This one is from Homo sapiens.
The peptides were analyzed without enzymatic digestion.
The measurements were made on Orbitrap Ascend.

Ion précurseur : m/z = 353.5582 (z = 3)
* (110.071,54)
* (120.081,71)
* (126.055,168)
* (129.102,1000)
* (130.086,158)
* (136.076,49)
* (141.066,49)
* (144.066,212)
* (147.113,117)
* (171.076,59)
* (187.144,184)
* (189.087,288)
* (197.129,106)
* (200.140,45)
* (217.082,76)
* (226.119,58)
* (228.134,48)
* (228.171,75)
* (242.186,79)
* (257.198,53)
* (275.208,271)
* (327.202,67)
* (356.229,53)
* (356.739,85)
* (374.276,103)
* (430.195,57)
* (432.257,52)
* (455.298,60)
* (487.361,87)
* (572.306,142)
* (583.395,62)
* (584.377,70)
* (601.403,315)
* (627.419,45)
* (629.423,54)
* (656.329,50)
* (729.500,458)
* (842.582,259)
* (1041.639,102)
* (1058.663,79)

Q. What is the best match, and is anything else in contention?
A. DTIKNLVKK, 99%

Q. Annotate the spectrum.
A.
y1 +K: 147.11
y2 +K: 275.21
y3 +V: 374.28
y4 +L: 487.36
y5 +N: 601.40
y6 +K: 729.50
y7 +I: 842.58
b2 +DT: 217.08
b5 +IKN: 572.31
y1-H2O: 129.10
y1-NH3: 130.09
y2-H2O: 257.20
y5-NH3: 584.38
y6-NH3(2+): 356.74
a2: 189.09
prec: 1058.66
int. NL-CO: 200.14
int. NL: 228.13
int. VK: 228.17
int. IK: 242.19
int. NLV: 327.20
int. IKN: 356.23
int. KNLV: 455.30

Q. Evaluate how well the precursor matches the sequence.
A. Using the theoretical m/z of 353.5571, one obtains an error of +3.0 ppm.